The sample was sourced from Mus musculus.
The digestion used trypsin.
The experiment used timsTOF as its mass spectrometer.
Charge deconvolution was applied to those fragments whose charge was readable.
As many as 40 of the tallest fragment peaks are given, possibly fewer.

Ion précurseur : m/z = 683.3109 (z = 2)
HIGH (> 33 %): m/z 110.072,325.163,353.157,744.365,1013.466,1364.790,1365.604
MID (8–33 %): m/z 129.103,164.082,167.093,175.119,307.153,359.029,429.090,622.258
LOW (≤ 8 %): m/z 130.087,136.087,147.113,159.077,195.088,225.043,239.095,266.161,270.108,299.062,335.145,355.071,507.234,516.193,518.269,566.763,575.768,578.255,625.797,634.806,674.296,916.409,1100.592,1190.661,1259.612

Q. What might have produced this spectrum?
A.
#1 ASGHPGDPESQQR, 99%

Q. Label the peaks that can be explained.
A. y9 (1013.466) | y6 (744.365) | b4 (353.157) | a4 (325.163) | H immonium (110.072) | b7 (622.258) | int(GH-CO) (167.093) | y1 (175.119) | b6 (507.234) | y8 (916.409) | y4 (518.269) | int(GH) (195.088) | int(PGD) (270.108) | y10++ (575.768) | b4-H2O (335.145) | y10-H2O++ (566.763) | b2 (159.077)

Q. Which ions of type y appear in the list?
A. y1, y4, y6, y8, y9 and y10.

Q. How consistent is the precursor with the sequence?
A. Error +0.3 ppm vs. calculated m/z 683.3107.